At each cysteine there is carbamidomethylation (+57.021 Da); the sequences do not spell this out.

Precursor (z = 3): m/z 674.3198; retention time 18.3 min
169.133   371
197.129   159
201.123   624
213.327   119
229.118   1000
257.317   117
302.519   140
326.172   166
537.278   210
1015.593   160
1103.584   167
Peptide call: VEEPVESKEDENVAYQR
Confidence: 60%
Next best: none
Explained peaks: 537.278 -> y4, 229.118 -> b2 +VE, 201.123 -> a2, 169.133 -> int PV-28, 197.129 -> int PV, 326.172 -> int EPV

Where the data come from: Sample species: Microbacterium sp. The sample: strain: HG3. Protein digestion was performed with trypsin. Acquired on Q Exactive HF.